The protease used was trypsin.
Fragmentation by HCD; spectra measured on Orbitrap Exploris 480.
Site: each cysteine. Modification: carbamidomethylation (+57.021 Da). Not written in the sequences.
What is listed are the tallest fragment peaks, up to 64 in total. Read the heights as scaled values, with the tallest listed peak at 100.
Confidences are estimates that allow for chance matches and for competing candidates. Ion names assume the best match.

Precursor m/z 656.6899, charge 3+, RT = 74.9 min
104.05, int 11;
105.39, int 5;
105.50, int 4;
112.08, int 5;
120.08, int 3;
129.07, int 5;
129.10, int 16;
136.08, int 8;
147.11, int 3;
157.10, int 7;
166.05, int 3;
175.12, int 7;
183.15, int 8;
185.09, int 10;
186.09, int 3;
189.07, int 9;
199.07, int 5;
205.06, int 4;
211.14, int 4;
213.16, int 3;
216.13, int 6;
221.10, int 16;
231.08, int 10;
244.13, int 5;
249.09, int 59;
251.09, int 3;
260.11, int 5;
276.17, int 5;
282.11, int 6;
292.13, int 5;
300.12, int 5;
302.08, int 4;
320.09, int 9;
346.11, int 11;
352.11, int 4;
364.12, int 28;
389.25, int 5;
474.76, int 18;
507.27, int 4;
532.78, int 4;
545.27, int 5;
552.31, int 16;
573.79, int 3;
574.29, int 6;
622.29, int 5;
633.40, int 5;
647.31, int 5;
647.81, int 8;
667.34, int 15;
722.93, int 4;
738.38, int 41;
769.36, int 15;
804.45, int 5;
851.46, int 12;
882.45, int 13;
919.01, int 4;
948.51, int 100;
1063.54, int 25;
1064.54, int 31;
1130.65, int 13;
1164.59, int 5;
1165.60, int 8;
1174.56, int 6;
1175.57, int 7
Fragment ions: 104.05: immonium M, 129.10: y1-H2O+, 136.08: immonium Y, 147.11: y1+, 189.07: b2+, 260.11: b3+, 633.40: y5+, 722.93: y13++, 804.45: y14++, 919.01: y17++, 1130.65: y10+
Peptide call: MGATYVSKPGETLPIYLK, strong
Elemental formula: C91H146N20O26S | Mass error: +2.1 ppm | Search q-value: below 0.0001 | Observed mass: 1967.048 Da
Probably mixed in: M[Oxidation]TDPIADYLTR (2+, m/z 656.31): 175.12: y1+, 249.09: b2+, 276.17: y2+, 364.12: b3+, 389.25: y3+, 552.31: y4+, 667.34: y5+, 738.38: y6+, 851.46: y7+, 948.51: y8+, 1063.54: y9+, 1164.59: y10+